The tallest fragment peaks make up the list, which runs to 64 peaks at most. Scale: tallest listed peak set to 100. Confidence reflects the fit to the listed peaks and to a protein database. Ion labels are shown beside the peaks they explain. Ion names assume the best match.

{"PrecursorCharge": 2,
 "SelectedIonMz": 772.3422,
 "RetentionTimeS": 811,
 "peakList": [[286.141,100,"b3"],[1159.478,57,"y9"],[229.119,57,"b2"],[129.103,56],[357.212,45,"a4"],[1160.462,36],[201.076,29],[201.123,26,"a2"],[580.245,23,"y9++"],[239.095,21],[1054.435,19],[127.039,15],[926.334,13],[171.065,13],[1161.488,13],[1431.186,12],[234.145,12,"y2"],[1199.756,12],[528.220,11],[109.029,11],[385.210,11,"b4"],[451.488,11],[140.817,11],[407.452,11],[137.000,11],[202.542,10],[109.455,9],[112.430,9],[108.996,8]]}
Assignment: VEGVPAHC[+57.0215]HC[+57.0215]YKS
Probability correct: 0.90
Other contenders: none found
Formula: C65H98N20O20S2
Calculated mass: 1542.6708 Da
Error: -0.6 ppm
Intensity explained: 49%
Observed mass: 1542.670 Da
Order taken from the database: V1-E2, P5-Y11, K12-S13

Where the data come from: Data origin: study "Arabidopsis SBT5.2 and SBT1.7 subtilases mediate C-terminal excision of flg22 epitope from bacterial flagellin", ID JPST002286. Sample details: organism: Arabidopsis thaliana; strain: Columbia; material: submerged culture medium; genotype: wild type; medium: B5 liquid medium with 1% sucrose; extract: Lys-C/trypsin digest. The sample was digested using trypsin. The instrument was Q Exactive, and the fragmentation method was HCD.